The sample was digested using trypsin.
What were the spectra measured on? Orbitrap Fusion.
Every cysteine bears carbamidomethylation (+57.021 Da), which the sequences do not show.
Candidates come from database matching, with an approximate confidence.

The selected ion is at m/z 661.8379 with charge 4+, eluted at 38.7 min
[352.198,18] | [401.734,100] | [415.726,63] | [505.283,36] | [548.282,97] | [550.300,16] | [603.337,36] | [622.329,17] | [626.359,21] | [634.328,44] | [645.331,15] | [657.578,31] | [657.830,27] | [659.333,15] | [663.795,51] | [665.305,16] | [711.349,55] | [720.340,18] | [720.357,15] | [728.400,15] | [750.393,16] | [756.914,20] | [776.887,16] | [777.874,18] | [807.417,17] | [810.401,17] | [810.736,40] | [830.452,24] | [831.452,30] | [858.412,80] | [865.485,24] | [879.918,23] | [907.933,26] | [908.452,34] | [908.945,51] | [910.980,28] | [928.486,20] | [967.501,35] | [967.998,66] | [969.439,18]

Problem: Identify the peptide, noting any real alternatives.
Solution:
  SKDRFPVVYLLHGYSGNYGSWAK (prob. 0.99)

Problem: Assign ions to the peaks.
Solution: [(548.282, "y5"), (858.412, "y15^2+"), (967.998, "b17^2+ isotope"), (415.726, "b7^2+"), (711.349, "y6"), (663.795, "y12^2+"), (634.328, "b5"), (810.736, "y21^3+ isotope"), (603.337, "b10^2+"), (967.501, "b17^2+"), (657.578, "p-NH3^4+"), (657.830, "p-NH3^4+ isotope"), (907.933, "y16^2+"), (830.452, "b7"), (756.914, "b13^2+"), (720.340, "y13^2+"), (969.439, "y9"), (810.401, "y21^3+"), (776.887, "y14^2+"), (645.331, "b17^3+"), (728.400, "b12^2+")]

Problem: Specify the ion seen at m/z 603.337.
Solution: The peak at m/z 603.337 is b10^2+: the first 10 residues (SKDRFPVVYL), charge 2+.